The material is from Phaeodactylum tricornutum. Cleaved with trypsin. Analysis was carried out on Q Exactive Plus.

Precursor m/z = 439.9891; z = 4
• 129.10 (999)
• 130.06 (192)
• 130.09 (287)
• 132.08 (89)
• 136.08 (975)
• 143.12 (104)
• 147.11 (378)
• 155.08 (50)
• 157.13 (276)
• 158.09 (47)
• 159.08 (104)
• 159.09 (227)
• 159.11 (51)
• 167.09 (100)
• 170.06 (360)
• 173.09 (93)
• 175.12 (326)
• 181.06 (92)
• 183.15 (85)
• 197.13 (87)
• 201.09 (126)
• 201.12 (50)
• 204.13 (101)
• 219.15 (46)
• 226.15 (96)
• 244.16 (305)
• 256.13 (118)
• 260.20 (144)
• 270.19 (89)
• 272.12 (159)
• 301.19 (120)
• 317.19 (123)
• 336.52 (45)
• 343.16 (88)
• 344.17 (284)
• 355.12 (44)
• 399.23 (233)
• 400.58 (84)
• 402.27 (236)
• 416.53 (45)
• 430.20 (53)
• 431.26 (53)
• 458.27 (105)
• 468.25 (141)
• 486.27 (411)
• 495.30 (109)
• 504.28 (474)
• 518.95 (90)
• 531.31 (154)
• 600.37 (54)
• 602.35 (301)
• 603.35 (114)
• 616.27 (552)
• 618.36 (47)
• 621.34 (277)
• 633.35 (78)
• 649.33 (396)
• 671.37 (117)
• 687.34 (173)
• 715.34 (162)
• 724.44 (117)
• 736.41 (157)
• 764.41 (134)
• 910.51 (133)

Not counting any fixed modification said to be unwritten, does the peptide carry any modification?
Yes, as follows: carbamidomethylation on E8.

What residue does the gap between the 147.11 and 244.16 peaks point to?
The distance between the peaks is 97.05, which fits the residue mass of proline (P), 97.05.

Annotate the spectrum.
{"147.11": "y1 +K", "244.16": "y2 +P", "724.44": "y6", "910.51": "y7 +E[Carbamidomethyl]", "504.28": "y8(2+) +P", "336.52": "y8(3+)", "270.19": "b2 +RL", "399.23": "b3 +E", "486.27": "b4 +S", "649.33": "b5 +Y", "129.10": "y1-H2O", "130.09": "y1-NH3", "226.15": "y2-H2O", "468.25": "b4-H2O", "458.27": "a4", "621.34": "a5", "764.41": "internal PE[Carbamidomethyl]NRPL", "136.08": "imm Y"}

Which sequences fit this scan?
RLESYTPE[Carbamidomethyl]NRPLPK
Probability: 0.90

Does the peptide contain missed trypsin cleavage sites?
The count is 1, after R1.

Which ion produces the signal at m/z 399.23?
The ion b3 gives the peak at m/z 399.23; it corresponds to the first 3 residues (RLE), charge 1+.